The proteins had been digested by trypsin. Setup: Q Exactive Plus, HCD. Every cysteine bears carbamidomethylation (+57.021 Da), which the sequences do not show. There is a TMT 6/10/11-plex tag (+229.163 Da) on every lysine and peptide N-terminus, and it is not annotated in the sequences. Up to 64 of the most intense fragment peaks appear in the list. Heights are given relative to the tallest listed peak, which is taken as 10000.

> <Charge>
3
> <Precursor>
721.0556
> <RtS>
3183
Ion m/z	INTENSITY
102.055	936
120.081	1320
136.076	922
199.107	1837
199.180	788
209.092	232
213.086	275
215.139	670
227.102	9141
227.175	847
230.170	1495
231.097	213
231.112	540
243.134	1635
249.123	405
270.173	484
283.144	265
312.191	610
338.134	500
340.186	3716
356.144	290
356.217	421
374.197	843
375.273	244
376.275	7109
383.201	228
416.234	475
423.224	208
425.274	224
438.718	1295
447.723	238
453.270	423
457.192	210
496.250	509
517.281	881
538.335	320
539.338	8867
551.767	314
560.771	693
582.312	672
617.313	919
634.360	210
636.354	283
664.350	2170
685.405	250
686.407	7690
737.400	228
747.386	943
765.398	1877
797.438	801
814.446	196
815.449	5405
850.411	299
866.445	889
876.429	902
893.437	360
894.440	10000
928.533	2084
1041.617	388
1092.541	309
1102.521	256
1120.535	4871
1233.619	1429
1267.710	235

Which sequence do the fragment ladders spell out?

A neutral mass of 2160.145 Da follows from the precursor at m/z 721.0556 with charge 3+.

y ladder, starting at 19.018 for water plus a proton, read from the C-terminus:
y1 376.275: +357.257 = K(+229.16)
y2 539.338: +163.063 = Y
y3 686.407: +147.069 = F
y4 815.449: +129.042 = E
y5 928.533: +113.084 = L/I
y6 1041.617: +113.084 = L/I
y8 1267.710: +226.093 = a gap (could be E + P, in either order)
What remains between the final y ion and the whole peptide (MH+)? 893.44 = residues left unassigned

b series (read from the N-terminus; start 1.007, a proton):
b? 416.234: +415.227 = a gap (could be W, or A + D, or E + G, after taking off the terminal +229.16, in either order)
b? 517.281: +101.047 = T
b? 664.350: +147.069 = F
b? 765.398: +101.048 = T
b? 894.440: +129.042 = E
b? 1120.535: +226.095 = a gap (could be E + P, in either order)
b? 1233.619: +113.084 = L/I

These steps get as far as {415.227}TFTE{226.095}LLEFYK, leaving the gaps open. L stands for leucine or isoleucine, which have the same mass.

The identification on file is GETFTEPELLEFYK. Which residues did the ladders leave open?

415.227: [TMT6plex]-GE, 415.227 by calculation
226.095: PE, 226.095 by calculation
Whole peptide: calculated 2160.140 Da, measured 2160.145.

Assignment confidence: 99%
What each peak is:
y1+ 376.275
y2+ 539.338
y2++ 270.173
y3+ 686.407
y4+ 815.449
y5+ 928.533
y6+ 1041.617
y8+ 1267.710
y8++ 634.360
b2+ 416.234
b3+ 517.281
b4+ 664.350
b5+ 765.398
b6+ 894.440
b8+ 1120.535
b9+ 1233.619
y4-H2O+ 797.438
b5-H2O+ 747.386
b6-H2O+ 876.429
b8-H2O+ 1102.521
a4+ 636.354
a5+ 737.400
a6+ 866.445
a8+ 1092.541
internal EP-CO 199.107
internal LL-CO 199.180
internal EP-H2O 209.092
internal ET-H2O 213.086
internal EL-CO 215.139
internal EP 227.102
internal LL 227.175
internal ET 231.097
internal TF-H2O 231.112
internal EL 243.134
internal TF 249.123
internal EPE-H2O 338.134
internal PEL 340.186
internal EPE 356.144
internal ELL 356.217
internal PELL 453.270
internal TEPE 457.192
internal PELLE 582.312
immonium E 102.055
immonium F 120.081
immonium Y 136.076
intact tag 230.170